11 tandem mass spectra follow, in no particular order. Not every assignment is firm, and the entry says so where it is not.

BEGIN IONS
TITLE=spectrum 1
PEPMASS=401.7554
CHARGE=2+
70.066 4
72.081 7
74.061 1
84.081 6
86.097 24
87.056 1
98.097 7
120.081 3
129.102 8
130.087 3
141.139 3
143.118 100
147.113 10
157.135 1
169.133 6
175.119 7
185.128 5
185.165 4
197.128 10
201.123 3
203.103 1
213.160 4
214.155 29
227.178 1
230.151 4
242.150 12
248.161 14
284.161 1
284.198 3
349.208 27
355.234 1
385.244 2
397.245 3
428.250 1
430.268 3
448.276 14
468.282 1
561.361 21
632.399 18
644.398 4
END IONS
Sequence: [Carbamidomethyl]-LAIVTTK (0.85)
Organism: Verticillium dahliae | Measured neutral mass: 801.496 Da | Order not fixed by the main ion series: none
Assignments: 143.118: a1, 214.155: a2, 349.208: y3, 86.097: immonium L/I, 561.361: y5, 632.399: y6, 448.276: y4, 248.161: y2, 242.150: b2, 147.113: y1, 129.102: y1-H2O, 72.081: immonium V, 84.081: immonium K-NH3, 185.128: AI internal, 213.160: IV internal, 185.165: IV-CO internal, 230.151: y2-H2O, 130.087: y1-NH3, 201.123: VT internal, 284.198: AIV internal, 430.268: y4-H2O, 385.244: AIVT internal, 203.103: TT internal, 74.061: immonium T, 355.234: b3, 157.135: AI-CO internal

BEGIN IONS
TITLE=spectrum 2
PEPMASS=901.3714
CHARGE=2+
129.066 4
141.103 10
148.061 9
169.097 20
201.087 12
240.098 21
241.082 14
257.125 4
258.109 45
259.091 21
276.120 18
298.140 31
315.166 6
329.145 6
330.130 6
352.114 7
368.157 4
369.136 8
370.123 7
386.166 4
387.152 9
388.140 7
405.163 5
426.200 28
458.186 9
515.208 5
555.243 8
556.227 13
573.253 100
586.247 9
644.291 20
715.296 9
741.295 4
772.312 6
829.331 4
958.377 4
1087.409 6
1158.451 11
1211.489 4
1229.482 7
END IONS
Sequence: AEEQQEGGEEAAPAEQQ[Deamidated] (0.75); alternatively AEEQQEGGEEAAPAEQ[Deamidated]Q (0.20)
Too few site-determining ions to place the modification firmly.
Organism: Verticillium dahliae | Measured neutral mass: 1800.728 Da
Assignments (first sequence): 573.253: y5, 258.109: y2-H2O, 298.140: PAE internal, 426.200: PAEQ internal, 259.091: y2-NH3, 169.097: AP internal, 644.291: y6, 276.120: y2, 556.227: y5-NH3, 201.087: b2, 1158.451: b11, 141.103: AP-CO internal, 458.186: b4, 586.247: b5, 387.152: y3-H2O, 148.061: y1, 715.296: b6, 555.243: y5-H2O, 1229.482: b12, 388.140: y3-NH3, 330.130: b3, 1087.409: b10, 329.145: AEQ internal, 772.312: b7, 515.208: EEQQ internal, 405.163: y3, 257.125: QQ internal, 386.166: EQQ internal, 368.157: EQQ-H2O internal, 958.377: b9, 829.331: b8, 1211.489: b12-H2O

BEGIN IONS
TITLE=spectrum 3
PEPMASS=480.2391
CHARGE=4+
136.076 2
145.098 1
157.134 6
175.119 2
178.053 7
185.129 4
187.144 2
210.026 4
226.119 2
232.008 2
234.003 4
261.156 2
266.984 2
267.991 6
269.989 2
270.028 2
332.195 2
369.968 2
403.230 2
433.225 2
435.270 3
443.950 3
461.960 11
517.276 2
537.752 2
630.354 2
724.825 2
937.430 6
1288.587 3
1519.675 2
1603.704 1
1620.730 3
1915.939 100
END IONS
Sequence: IAITAGIGSDHVDLNAANK plus a calcium ion in place of two protons (+37.947 Da), site not determined (0.90)
Measured neutral mass: 1916.927 Da
Assignments: 937.430: b10, 157.134: a2, 185.129: b2, 1288.587: b13, 1620.730: y16, 630.354: y6, 517.276: y5, 261.156: y2, 537.752: b11++, 332.195: y3, 724.825: y14++, 1519.675: y15, 403.230: y4, 1603.704: y16-NH3

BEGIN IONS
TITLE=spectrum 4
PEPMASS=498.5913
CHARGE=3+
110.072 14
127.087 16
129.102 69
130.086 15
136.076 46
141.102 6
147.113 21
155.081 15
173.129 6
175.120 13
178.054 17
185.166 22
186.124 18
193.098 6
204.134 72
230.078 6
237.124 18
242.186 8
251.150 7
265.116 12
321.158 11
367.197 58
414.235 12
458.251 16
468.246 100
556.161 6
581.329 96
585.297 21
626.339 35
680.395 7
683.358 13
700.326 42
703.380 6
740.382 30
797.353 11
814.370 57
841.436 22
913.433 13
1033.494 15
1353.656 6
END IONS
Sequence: KLGN[Deamidated]GNDNVITYGK (0.95)
Organism: Verticillium dahliae | Measured neutral mass: 1492.752 Da | Order not fixed by the main ion series: K1-L2, G3-N4, G5-N6
Assignments: 468.246: y4, 581.329: y5, 204.134: y2, 129.102: y1-H2O, 367.197: y3, 814.370: b8, 136.076: immonium Y, 700.326: b7, 585.297: b6, 147.113: y1, 186.124: y2-H2O, 237.124: TY-CO internal, 130.086: y1-NH3, 913.433: b9, 414.235: b4, 265.116: TY internal, 242.186: b2, 680.395: y6, 230.078: ND internal, 141.102: b3-H2O++

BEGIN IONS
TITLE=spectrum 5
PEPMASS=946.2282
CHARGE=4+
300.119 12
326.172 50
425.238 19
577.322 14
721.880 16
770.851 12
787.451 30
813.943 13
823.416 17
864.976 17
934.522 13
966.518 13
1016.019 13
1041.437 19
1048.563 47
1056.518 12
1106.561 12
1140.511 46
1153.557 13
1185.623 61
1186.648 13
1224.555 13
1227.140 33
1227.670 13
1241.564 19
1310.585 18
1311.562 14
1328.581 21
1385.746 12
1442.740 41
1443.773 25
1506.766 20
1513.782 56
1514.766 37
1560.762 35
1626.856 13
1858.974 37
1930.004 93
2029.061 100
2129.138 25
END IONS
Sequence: NDGNPATHSFVTSPDLVVAMTIAGSLHFNPLTDTLK selected as M+1 (0.90)
Measured neutral mass: 3780.884 Da (M+1 peak) | Order not fixed by the main ion series: N1-F10, P14-D15, L16-V17, M20-T21, S25-L26, F28-N29, P30-L31, T32-K36
Assignments: 2029.061: y19, 1930.004: y18, 1185.623: y10, 1513.782: y14, 326.172: PDL internal, 1048.563: y9, 1140.511: b11, 1442.740: y13, 1858.974: y17, 1227.140: y23++, 787.451: y7, 1328.581: b13, 1041.437: b10, 1241.564: b12, 425.238: PDLV internal, 1310.585: b13-H2O, 721.880: y13++, 1311.562: b13-NH3, 577.322: y5, 813.943: y15++, 1626.856: y15, 1385.746: y12, 770.851: b15++, 300.119: SPD internal

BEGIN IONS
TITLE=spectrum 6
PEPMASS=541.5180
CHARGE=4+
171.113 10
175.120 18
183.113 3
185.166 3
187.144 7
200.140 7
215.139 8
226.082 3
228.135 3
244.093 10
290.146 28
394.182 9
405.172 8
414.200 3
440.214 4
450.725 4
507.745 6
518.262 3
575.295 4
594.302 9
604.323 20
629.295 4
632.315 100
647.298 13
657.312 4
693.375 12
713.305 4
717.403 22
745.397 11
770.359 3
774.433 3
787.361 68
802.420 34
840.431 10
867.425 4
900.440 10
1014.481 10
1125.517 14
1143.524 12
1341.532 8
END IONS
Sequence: RPYTGGLGLE[Carbamidomethyl]NIGMELDDR (0.25); alternatively RPYTGGLGLENIGM[Carbamidomethyl]ELDDR (0.15); alternatively [Carbamidomethyl]-RPYTGGLGLENIGMELDDR (0.10)
Too few site-determining ions to place the modification firmly.
Measured neutral mass: 2162.043 Da
Assignments (first sequence): 632.315: b6, 802.420: b8, 290.146: y2, 717.403: a7, 604.323: a6, 175.120: y1, 647.298: y5, 693.375: b13++, 745.397: b7, 171.113: GL internal, 405.172: y3, 200.140: NI-CO internal, 575.295: b5, 629.295: y5-H2O, 228.135: NI internal, 518.262: y4, 414.200: LE[Carbamidomethyl]N internal

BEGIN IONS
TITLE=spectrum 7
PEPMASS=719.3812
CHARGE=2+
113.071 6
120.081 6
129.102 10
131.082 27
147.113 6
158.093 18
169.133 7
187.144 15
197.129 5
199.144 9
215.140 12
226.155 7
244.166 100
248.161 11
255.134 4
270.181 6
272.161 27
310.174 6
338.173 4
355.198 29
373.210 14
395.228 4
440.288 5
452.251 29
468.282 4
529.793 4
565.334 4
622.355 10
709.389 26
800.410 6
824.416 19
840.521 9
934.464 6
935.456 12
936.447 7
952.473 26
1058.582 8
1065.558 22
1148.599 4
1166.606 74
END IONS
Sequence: [Carbamidomethyl]-TLTIQDSGIGFTK (0.45)
Measured neutral mass: 1436.748 Da
Assignments: 244.166: a2, 1166.606: y11, 355.198: y7++, 452.251: y4, 131.082: a1, 272.161: b2, 709.389: y7, 952.473: y9, 1065.558: y10, 824.416: y8, 187.144: LT-CO internal, 373.210: b3, 935.456: y9-NH3, 215.140: LT internal, 248.161: y2, 622.355: y6, 129.102: y1-H2O, 120.081: immonium F, 934.464: y9-H2O, 147.113: y1, 197.129: LT-H2O internal, 468.282: b4-H2O, 565.334: y5, 1148.599: y11-H2O, 395.228: y3

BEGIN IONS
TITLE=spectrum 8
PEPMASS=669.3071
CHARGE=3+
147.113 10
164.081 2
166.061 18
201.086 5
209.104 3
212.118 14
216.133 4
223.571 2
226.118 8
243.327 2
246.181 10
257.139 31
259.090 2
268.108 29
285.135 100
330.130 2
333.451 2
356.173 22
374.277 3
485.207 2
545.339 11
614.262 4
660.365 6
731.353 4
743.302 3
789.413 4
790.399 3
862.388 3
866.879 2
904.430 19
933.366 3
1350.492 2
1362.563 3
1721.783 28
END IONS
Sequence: FHAEEEGSSKDEN[Deamidated]GNKVK (0.98)
Measured neutral mass: 2004.899 Da | Order not fixed by the main ion series: F1-H2, G7-K10, G14-N15
Assignments: 285.135: b2, 257.139: a2, 1721.783: y16, 356.173: b3, 904.430: y8, 545.339: y5, 246.181: y2, 147.113: y1, 660.365: y6, 201.086: AE internal, 789.413: y7, 216.133: SK internal, 614.262: b5, 209.104: HA internal, 743.302: b6, 374.277: y3, 330.130: AEE internal, 259.090: EE internal, 485.207: b4

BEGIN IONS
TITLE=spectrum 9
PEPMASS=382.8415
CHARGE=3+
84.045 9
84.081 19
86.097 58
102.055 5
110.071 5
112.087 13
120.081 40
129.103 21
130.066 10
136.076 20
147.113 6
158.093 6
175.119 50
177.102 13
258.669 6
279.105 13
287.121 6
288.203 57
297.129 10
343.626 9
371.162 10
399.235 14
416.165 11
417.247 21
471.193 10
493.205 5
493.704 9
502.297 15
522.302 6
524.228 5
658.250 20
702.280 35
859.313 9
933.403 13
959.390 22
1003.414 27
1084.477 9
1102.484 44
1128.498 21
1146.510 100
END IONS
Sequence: VNFTTEEIR and a calcium ion in place of two protons (+37.947 Da), position not fixed by the fragments (0.90)
Organism: Verticillium dahliae | Measured neutral mass: 1145.503 Da
Assignments: 1146.510: parent, 86.097: immonium L/I, 288.203: y2, 175.119: y1, 120.081: immonium F, 417.247: y3, 399.235: y3-H2O, 112.087: immonium R-NH3, 933.403: y7, 84.045: immonium E-H2O, 859.313: b7, 158.093: y1-NH3, 102.055: immonium E, 524.228: y8++

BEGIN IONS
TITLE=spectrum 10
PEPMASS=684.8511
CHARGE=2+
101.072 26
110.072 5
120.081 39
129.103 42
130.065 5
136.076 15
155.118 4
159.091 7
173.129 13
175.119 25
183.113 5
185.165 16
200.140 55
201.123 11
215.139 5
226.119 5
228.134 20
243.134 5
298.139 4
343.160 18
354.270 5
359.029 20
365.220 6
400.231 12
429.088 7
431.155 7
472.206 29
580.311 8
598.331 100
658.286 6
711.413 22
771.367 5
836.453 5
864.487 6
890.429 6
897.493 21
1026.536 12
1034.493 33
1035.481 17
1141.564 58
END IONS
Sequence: [Carbamidomethyl]-AVDEWIPTPQR (0.65)
Measured neutral mass: 1367.688 Da
Assignments: 598.331: y5, 1141.564: y9, 200.140: a2, 472.206: b4, 101.072: a1, 175.119: y1, 711.413: y6, 897.493: y7, 228.134: b2, 343.160: b3, 1026.536: y8, 400.231: y3, 431.155: DEW internal, 159.091: immonium W, 658.286: b5, 226.119: PQ internal, 771.367: b6

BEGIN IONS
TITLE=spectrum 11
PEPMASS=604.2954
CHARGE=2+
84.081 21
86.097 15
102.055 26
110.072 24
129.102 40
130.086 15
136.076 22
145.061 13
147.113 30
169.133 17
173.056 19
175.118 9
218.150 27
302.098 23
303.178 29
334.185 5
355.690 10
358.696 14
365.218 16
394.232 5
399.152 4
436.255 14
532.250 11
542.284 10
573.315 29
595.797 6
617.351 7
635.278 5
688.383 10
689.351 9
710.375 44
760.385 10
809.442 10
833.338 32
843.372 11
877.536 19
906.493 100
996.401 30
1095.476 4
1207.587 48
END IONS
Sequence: N[Deamidated]GEPVHHAFAK (0.98)
Measured neutral mass: 1206.576 Da | Order not fixed by the main ion series: N1-G2
Assignments: 906.493: y8, 1207.587: parent, 710.375: y6, 129.102: y1-H2O, 147.113: y1, 573.315: y5, 218.150: y2, 102.055: immonium E, 110.072: immonium H, 302.098: b3, 84.081: immonium K-NH3, 173.056: b2, 365.218: y3, 130.086: y1-NH3, 436.255: y4, 145.061: a2, 843.372: b8, 542.284: PVHHA internal, 355.690: y6++, 809.442: y7, 689.351: PVHHAF internal, 635.278: b6, 334.185: PVH internal, 399.152: b4

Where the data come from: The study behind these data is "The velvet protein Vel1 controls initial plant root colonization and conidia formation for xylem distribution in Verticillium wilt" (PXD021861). The sample analysed here came from Verticillium dahliae JR2. Protease for the digest: trypsin. Measured on Q Exactive HF. The peak lists were processed by MaxQuant, which moves fragments of known charge to their 1+ m/z.